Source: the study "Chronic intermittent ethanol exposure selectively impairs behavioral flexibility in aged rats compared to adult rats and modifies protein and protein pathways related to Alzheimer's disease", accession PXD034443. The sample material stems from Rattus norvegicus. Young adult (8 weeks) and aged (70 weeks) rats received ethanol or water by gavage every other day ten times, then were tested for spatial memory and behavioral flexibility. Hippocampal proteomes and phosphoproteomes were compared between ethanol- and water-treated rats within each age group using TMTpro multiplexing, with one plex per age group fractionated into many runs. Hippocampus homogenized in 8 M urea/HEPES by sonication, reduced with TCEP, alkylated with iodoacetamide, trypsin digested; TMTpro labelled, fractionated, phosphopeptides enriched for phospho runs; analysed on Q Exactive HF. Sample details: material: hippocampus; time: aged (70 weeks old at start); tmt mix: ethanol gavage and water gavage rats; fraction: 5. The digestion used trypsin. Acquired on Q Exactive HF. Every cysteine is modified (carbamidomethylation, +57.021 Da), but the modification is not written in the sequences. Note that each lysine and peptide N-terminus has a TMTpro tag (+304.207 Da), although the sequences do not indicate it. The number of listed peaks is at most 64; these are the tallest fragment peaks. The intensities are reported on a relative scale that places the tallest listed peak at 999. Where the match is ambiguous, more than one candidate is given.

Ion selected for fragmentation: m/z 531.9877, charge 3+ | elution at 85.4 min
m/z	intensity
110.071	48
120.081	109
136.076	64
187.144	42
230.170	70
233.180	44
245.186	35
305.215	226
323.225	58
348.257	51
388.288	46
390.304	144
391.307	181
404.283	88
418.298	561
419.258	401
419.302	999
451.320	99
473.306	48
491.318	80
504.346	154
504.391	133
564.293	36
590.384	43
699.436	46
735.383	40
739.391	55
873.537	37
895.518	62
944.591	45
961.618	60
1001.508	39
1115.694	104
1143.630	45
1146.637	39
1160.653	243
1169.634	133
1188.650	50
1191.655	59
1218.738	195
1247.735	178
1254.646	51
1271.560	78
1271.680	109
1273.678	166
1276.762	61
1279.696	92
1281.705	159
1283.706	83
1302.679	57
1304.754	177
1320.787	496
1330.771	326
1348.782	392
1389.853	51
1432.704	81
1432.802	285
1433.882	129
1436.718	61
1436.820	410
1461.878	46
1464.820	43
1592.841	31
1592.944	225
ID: unidentified